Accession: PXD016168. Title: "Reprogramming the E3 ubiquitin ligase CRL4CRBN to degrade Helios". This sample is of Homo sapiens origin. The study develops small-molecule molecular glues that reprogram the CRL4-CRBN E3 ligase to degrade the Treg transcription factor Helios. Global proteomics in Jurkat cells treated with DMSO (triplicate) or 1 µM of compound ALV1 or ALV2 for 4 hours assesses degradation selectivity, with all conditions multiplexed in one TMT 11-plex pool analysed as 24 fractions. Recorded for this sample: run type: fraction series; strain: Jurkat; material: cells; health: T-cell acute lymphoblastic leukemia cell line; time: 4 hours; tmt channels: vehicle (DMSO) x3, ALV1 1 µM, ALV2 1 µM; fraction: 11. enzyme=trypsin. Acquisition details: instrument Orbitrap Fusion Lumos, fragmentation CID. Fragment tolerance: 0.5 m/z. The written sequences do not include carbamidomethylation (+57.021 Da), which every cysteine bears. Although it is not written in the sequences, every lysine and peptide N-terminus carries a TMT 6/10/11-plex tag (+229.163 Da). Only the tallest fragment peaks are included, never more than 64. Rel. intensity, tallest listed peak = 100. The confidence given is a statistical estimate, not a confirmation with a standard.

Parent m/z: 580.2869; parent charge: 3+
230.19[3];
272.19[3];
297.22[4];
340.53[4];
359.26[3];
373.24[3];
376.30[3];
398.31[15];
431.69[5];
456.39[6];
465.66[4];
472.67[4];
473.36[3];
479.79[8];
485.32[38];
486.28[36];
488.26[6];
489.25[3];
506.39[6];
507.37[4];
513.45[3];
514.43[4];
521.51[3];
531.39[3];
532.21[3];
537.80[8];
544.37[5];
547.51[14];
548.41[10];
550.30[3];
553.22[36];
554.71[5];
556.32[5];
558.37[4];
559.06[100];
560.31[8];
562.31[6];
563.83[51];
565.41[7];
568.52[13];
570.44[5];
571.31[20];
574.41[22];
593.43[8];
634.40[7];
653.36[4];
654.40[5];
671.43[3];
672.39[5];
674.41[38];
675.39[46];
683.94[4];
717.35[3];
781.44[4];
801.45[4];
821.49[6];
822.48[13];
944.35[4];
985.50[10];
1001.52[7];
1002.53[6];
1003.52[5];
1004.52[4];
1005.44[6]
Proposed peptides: {"LLHSDYM[Oxidation]NM[Oxidation]TPR": 0.99}
Modifications: oxidation on M7 and oxidation on M9; Precursor mass error: +0.4 ppm; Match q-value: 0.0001; Species: Homo sapiens; Precursor neutral mass: 1737.839 Da
Peak assignments: y2 (272.19), y3 (373.24), b5 2+ (398.31), b2 (456.39), b7 2+ (553.22), b3 (593.43), y5 (634.40), b9 2+ (683.94), y6 (781.44), y7 (944.35)